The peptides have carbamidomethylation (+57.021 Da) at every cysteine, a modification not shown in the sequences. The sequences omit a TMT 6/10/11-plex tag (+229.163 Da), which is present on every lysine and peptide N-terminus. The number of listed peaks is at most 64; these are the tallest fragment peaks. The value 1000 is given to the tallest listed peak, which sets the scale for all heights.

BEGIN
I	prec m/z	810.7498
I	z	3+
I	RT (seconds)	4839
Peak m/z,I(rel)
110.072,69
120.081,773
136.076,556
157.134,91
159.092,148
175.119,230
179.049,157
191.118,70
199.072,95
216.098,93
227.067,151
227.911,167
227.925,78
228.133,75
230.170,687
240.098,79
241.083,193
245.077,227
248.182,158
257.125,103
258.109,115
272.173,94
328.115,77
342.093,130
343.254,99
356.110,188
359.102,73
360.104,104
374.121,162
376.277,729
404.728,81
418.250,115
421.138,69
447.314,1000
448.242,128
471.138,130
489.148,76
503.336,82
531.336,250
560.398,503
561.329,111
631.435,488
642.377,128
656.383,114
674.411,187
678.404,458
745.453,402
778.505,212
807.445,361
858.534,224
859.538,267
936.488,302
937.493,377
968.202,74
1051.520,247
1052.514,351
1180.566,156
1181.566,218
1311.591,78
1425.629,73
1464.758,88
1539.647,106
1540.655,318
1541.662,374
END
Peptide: TSLFEEDEEDDLFAIAK
Match probability: 99%
Alternative assignments: none in contention
Mass error: +0.8 ppm | Matched intensity: 56% | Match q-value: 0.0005 | Order not fixed by the main ion series: T1-S2
Fragment annotation: Imm-F at 120.081 | internal ED-H2O at 227.067 | cleaved tag at 230.170 | internal ED at 245.077 | internal EDD-H2O at 342.093 | internal EED-H2O at 356.110 | internal EDD at 360.104 | internal EED at 374.121 | y1 at 376.277 | b2 at 418.250 | y2 at 447.314 | internal DEED at 489.148 | a3 at 503.336 | b3 at 531.336 | y3 at 560.398 | y8++ at 561.329 | y4 at 631.435 | b4 at 678.404 | y5 at 778.505 | b5 at 807.445 | b6 at 936.488 | b7 at 1051.520 | b8 at 1180.566 | b8 isotope at 1181.566 | b11 at 1539.647

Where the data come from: The material is from Homo sapiens. Recorded for this sample: strain: HEK293; material: cell lysate; treatment: anti-myc co-immunoprecipitation (PMP22 bait); extract: anti-myc immunoprecipitate; method: TMT 6-plex, MudPIT LC-MS/MS. Digestion was done with trypsin. Fragmentation was done with HCD.